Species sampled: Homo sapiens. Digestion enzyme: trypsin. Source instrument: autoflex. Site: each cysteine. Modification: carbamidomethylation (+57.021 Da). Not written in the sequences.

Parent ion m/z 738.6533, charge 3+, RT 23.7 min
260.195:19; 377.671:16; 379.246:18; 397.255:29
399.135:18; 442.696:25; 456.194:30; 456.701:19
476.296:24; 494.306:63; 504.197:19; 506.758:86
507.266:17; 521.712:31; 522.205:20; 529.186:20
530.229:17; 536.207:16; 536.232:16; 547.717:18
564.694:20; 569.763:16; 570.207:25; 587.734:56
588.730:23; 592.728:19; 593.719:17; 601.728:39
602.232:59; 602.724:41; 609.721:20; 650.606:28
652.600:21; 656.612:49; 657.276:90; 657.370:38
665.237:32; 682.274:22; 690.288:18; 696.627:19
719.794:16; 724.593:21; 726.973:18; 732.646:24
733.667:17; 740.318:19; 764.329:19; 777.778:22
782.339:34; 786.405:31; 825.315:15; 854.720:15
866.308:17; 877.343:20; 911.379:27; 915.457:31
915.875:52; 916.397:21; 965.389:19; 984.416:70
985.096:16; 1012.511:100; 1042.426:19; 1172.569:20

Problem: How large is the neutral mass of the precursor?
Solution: 2212.938 Da, which is the difference m/z − 1.00728 multiplied by 3.

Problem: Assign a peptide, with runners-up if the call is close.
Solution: FVHCTHEMCPEEYPHLK (confidence 99%)

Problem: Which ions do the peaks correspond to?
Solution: {"260.195": "y2", "379.246": "y3-H2O", "397.255": "y3", "456.194": "b7^2+", "476.296": "y4-H2O", "494.306": "y4", "506.758": "y8^2+", "521.712": "b8^2+", "592.728": "b9-H2O^2+", "601.728": "b9^2+", "656.612": "y15^3+", "657.370": "y5", "732.646": "prec-H2O^3+", "764.329": "b6-H2O", "782.339": "b6", "786.405": "y6", "911.379": "b7", "915.457": "y7", "915.875": "y14^2+", "984.416": "y15^2+", "1012.511": "y8", "1042.426": "b8"}